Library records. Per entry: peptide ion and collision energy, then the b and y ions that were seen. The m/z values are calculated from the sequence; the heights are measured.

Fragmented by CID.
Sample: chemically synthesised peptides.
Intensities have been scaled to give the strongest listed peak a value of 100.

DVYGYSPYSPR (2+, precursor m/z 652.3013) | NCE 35
215.103	4	b2
272.172	8	y2
359.204	6	y3
378.166	8	b3
435.187	11	b4
522.267	2	y4
545.254	100	y9^2
598.251	38	b5
619.320	31	y5
685.283	19	b6
706.352	64	y6
869.415	18	y7
926.437	35	y8
945.399	6	b8
1032.431	11	b9
1089.500	17	y9

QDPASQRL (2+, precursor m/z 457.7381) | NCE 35
244.093	37	b2
288.203	21	y2
336.195	100	y6^2
392.191	42	b7^2
416.262	26	y3
503.294	37	y4
574.331	5	y5
671.383	84	y6

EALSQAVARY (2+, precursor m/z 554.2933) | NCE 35
182.081	5	y1
201.087	5	b2
314.171	4	b3
338.182	11	y2
401.203	2	b4
409.219	16	y3
454.253	19	y8^2
463.756	100	b9^2
508.288	10	y4
529.262	4	b5
579.325	10	y5
600.299	5	b6
699.367	9	b7
707.383	5	y6
770.404	7	b8
794.416	9	y7
907.500	7	y8
926.505	18	b9

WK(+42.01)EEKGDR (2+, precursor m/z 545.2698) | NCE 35
175.119	18	y1
290.146	2	y2
347.167	28	y3
357.192	35	b2
400.701	1	b6^2
452.230	29	y7^2
458.214	4	b7^2
475.262	27	y4
486.235	17	b3
604.305	25	y5
615.277	12	b4
733.348	100	y6
743.372	3	b5
800.394	2	b6
903.453	10	y7
915.421	37	b7

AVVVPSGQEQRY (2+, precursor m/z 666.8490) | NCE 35
270.181	18	b3
338.182	2	y2
369.250	16	b4
466.241	2	y3
482.728	29	y8^2
532.262	21	y9^2
576.312	5	b11^2
581.796	9	y10^2
595.283	2	y4
738.414	1	b8
780.363	2	y6
867.396	4	y7
964.448	100	y8
995.516	1	b10
1063.517	10	y9
1162.585	2	y10

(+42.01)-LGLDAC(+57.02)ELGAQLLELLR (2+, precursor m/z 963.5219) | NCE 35
288.203	9	y2
326.207	5	b3
401.287	35	y3
441.234	9	b4
512.271	28	b5
530.330	60	y4
627.874	2	y11^2
643.414	27	y5
672.302	7	b6
707.890	1	y12^2
743.408	2	y13^2
756.498	29	y6
801.345	28	b7
857.464	2	y15^2
884.556	41	y7
885.975	31	y16^2
914.429	28	b8
955.594	15	y8
971.450	14	b9
1012.615	100	y9
1042.487	31	b10
1125.699	26	y10
1170.546	3	b11
1254.742	11	y11
1283.630	35	b12
1396.714	41	b13
1414.772	13	y12
1485.809	4	y13
1525.757	25	b14
1600.836	4	y14
1638.841	18	b15
1751.925	32	b16

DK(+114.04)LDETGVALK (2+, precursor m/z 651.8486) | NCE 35
244.166	1	y5^2
260.197	5	y2
331.234	20	y3
358.172	21	b2
359.211	2	y7^2
430.302	3	y4
471.256	32	b3
487.324	13	y5
522.254	1	b9^2
586.283	19	b4
588.372	19	y6
594.335	35	y10^2
715.326	6	b5
717.414	20	y7
816.373	5	b6
832.441	74	y8
873.395	2	b7
945.525	100	y9
972.463	16	b8
1043.500	8	b9
1156.584	11	b10

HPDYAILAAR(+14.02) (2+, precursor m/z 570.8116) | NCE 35
189.135	5	y1
235.119	57	b2
260.172	2	y2
331.209	7	y3
350.146	3	b3
405.711	1	b7^2
441.229	2	b8^2
444.293	15	y4
453.756	1	y8^2
476.748	17	b9^2
502.282	100	y9^2
513.209	5	b4
557.377	10	y5
584.246	2	b5
628.414	12	y6
697.330	3	b6
791.477	47	y7
810.414	2	b7
881.452	2	b8
906.504	97	y8
952.489	8	b9
1003.557	39	y9

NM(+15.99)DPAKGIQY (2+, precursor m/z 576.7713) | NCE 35
182.081	6	y1
262.086	11	b2
310.140	16	y2
377.113	14	b3
422.205	6	b8^2
423.224	2	y3
480.245	3	y4
486.234	100	b9^2
519.750	2	y9^2
545.202	12	b5
608.340	2	y5
673.297	6	b6
730.319	5	b7
776.430	19	y7
843.403	52	b8
891.457	18	y8
971.461	13	b9

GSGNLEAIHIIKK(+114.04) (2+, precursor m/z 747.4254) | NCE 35
261.156	57	y1
316.125	3	b4
389.251	84	y2
429.209	11	b5
433.285	1	y6^2
440.220	2	b9^2
468.803	6	y7^2
496.762	3	b10^2
502.335	74	y3
533.324	5	y8^2
553.304	3	b11^2
558.252	10	b6
589.866	11	y9^2
615.419	64	y4
617.351	8	b12^2
629.289	13	b7
646.888	15	y10^2
675.399	29	y11^2
718.915	54	y12^2
752.478	30	y5
865.562	48	y6
879.432	46	b9
936.599	68	y7
992.516	70	b10
1065.641	58	y8
1105.600	100	b11
1178.726	12	y9
1233.695	67	b12
1292.769	4	y10

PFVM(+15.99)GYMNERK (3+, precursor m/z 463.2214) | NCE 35
152.111	5	y2^2
245.128	23	b2
273.653	3	y4^2
303.214	8	y2
339.174	9	y5^2
344.197	6	b3
420.705	2	y6^2
432.257	8	y3
449.216	9	y7^2
491.232	17	b4
522.734	26	y8^2
546.299	26	y4
548.254	14	b5
572.268	86	y9^2
621.276	6	b10^2
645.802	100	y10^2
677.340	15	y5
711.317	14	b6
842.358	3	b7
897.425	5	y7
1085.443	3	b9

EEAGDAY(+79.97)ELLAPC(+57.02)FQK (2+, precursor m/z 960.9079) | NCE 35
422.240	1	y3
502.178	1	b5
573.215	2	b6
582.270	2	y4
674.804	1	y10^2
679.323	100	y5
750.360	69	y6
796.347	1	y13^2
816.245	4	b7
831.865	2	y14^2
863.444	12	y7
896.387	2	y15^2
945.287	4	b8
976.528	4	y8
1058.371	7	b9
1105.571	5	y9
1171.455	33	b10
1242.493	44	b11
1348.601	4	y10
1419.638	3	y11
1774.703	1	b15

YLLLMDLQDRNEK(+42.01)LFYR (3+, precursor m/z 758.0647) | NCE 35
277.155	10	b2
390.239	8	b3
449.245	2	y6^2
485.251	2	y3
503.323	3	b4
584.317	3	y8^2
598.335	3	y4
631.334	1	b10^2
634.363	3	b5
641.831	3	y9^2
688.356	1	b11^2
705.860	6	y10^2
749.390	8	b6
768.440	2	y5
819.915	19	y12^2
837.930	4	b13^2
862.474	1	b7
885.436	54	y13^2
894.472	2	b14^2
941.978	50	y14^2
968.006	2	b15^2
990.533	4	b8
998.520	100	y15^2
1011.526	1	y7
1049.537	1	b16^2
1055.062	3	y16^2